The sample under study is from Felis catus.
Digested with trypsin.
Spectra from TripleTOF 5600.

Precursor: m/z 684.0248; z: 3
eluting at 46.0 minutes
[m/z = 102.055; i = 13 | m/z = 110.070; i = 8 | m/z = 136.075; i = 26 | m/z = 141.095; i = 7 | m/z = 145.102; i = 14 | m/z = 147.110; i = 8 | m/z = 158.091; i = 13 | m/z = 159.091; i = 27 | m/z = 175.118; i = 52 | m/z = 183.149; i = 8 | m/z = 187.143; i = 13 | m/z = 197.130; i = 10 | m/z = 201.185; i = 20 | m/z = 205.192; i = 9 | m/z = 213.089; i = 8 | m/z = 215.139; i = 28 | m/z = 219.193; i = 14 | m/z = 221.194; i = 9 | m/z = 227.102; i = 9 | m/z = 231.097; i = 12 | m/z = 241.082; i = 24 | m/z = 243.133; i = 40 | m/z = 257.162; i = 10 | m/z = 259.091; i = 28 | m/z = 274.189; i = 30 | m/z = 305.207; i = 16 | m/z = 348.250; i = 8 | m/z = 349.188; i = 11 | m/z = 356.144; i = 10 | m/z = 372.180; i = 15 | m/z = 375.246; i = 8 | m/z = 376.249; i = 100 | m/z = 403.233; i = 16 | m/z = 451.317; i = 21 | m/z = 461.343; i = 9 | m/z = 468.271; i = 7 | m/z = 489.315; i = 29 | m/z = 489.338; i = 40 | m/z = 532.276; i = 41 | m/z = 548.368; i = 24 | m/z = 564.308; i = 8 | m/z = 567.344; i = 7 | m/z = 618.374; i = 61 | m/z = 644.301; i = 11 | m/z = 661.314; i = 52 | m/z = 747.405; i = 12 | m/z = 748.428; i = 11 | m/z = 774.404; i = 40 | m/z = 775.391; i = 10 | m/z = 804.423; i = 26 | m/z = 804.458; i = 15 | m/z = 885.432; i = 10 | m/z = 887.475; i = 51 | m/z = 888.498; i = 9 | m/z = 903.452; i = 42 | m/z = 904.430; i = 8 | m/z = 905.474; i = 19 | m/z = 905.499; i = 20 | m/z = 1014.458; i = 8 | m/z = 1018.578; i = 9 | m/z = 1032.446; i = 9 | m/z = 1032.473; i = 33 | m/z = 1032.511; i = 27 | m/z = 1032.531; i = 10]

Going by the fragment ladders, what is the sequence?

Precursor m/z = 684.0248, charge = 3+, neutral mass = 2049.053 Da.

The y ions, taken from the C-terminus, build up from water plus a proton (19.018):
y1 175.118: +156.100 = R
y2 274.189: +99.071 = V
y3 403.233: +129.044 = E
y4 532.276: +129.043 = E
y5 661.314: +129.038 = E
y6 774.404: +113.090 = L/I
y7 903.452: +129.048 = E
Beyond the last y ion, up to the whole peptide (MH+): 1146.61 = a gap of unknown composition

b series, read from the N-terminus, starting from a proton (1.007):
b1 376.249: +375.242 = A with the terminal +304.21
b2 489.338: +113.089 = L/I
b3 618.374: +129.036 = E
b4 747.405: +129.031 = E
b ion 1018.578: +271.173 = a gap of unknown composition

Joining the ladders at b 1018.578 and y 903.452: 129.04 = E

What the steps support is [iTRAQ8plex]-ALEE[271.173]EELEEEVR; they leave the rest open. Leu and Ile weigh the same, so both are written L.

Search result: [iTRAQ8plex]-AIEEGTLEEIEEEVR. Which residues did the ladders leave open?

- GTL: calculated 271.153, observed 271.173
The whole peptide comes to 2049.042 Da, against 2049.053 measured.

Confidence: 90%
Interpreted peaks:
376.249	b1
618.374	b3
175.118	y1
661.314	y5
887.475	b6-H2O
903.452	y7
532.276	y4
243.133	IE internal
489.338	b2
774.404	y6
1032.473	y8
274.189	y2
215.139	TL internal
905.499	b6
403.233	y3
372.180	IEE internal
804.458	b5
158.091	y1-NH3
102.055	E immonium
747.405	b4
644.301	y5-NH3
197.130	TL-H2O internal
257.162	y2-NH3
885.432	y7-H2O
461.343	a2
1018.578	b7
1014.458	y8-H2O
348.250	a1